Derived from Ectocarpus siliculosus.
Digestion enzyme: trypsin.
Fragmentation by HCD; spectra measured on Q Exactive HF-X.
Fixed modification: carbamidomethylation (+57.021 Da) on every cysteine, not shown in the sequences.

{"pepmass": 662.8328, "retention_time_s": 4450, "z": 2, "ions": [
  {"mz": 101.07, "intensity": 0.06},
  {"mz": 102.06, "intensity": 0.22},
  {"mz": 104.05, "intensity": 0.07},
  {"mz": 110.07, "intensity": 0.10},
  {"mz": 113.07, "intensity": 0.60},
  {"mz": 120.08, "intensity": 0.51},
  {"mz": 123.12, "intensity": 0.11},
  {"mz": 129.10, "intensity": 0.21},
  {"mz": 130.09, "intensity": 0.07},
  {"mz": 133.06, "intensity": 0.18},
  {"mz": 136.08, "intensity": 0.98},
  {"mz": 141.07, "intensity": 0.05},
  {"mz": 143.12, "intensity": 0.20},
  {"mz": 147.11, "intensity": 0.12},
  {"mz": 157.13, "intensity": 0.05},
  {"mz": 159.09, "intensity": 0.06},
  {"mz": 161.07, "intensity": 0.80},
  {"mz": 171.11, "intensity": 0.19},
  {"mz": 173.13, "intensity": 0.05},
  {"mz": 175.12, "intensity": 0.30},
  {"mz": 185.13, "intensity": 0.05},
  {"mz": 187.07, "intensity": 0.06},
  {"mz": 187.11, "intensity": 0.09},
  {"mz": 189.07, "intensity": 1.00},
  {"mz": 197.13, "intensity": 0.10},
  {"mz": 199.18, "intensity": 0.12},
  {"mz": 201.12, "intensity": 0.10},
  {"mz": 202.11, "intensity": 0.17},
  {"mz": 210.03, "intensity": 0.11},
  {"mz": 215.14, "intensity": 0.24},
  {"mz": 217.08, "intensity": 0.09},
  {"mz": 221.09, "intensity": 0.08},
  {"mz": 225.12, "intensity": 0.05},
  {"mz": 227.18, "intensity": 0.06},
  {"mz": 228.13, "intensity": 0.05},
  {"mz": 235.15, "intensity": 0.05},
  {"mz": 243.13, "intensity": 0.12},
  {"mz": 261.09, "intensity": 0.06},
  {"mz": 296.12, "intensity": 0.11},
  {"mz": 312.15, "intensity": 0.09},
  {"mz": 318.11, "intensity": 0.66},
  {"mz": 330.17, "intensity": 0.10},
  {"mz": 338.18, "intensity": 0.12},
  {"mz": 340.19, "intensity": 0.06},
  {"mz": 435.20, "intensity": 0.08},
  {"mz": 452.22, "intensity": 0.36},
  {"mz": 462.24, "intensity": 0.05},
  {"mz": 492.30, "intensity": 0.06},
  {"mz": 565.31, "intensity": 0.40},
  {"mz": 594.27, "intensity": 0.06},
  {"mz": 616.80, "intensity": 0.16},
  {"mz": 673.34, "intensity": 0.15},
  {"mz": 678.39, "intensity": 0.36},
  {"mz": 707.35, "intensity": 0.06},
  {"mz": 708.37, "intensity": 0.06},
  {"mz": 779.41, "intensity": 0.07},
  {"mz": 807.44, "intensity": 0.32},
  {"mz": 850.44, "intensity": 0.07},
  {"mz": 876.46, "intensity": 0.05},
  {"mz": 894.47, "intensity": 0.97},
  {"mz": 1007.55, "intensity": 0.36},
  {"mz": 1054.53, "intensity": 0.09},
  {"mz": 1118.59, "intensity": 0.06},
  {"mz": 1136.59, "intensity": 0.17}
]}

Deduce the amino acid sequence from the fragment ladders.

The precursor appears at m/z 662.8328 with charge 2+; its neutral mass is 1323.651 Da.

Starting from water plus a proton (19.018), the y series reads from the C-terminus:
y1 175.12: +156.10 = R
y2 338.18: +163.06 = Y
y3 452.22: +114.04 = N
y4 565.31: +113.09 = L/I
y5 678.39: +113.08 = L/I
y6 807.44: +129.05 = E
y7 894.47: +87.03 = S
y8 1007.55: +113.08 = L/I
y9 1136.59: +129.04 = E
Last y ion to whole peptide (MH+): 188.07 = a gap that may be G + M, or S + T (this step gives no order)

Take a proton (1.007) as the start and read the b series from the N-terminus:
b2 189.07: +188.06 = a gap that may be G + M, or S + T (this step gives no order)
b3 318.11: +129.04 = E

Together the steps give {188.06}ELSELLNYR, with each open stretch written as its mass. L = Leu or Ile.

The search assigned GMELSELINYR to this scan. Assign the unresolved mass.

GM accounts for the 188.06 gap (calc. 188.062).
Its calculated mass is 1323.649 Da, and the precursor gives 1323.651.

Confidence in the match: 99%
Fragment annotation: {"102.06": "imm E", "104.05": "imm M", "136.08": "imm Y", "161.07": "a2", "173.13": "int. LS-CO", "175.12": "y1", "189.07": "b2", "199.18": "int. LI-CO", "201.12": "int. LS", "215.14": "int. EL-CO", "217.08": "int. SE", "225.12": "int. EL-H2O", "227.18": "int. LI", "228.13": "int. IN", "243.13": "int. EL", "261.09": "int. ME", "312.15": "int. ELS-H2O", "318.11": "b3", "330.17": "int. ELS", "338.18": "y2", "435.20": "y3-NH3", "452.22": "y3", "565.31": "y4", "678.39": "y5", "807.44": "y6", "876.46": "y7-H2O", "894.47": "y7", "1007.55": "y8", "1118.59": "y9-H2O", "1136.59": "y9"}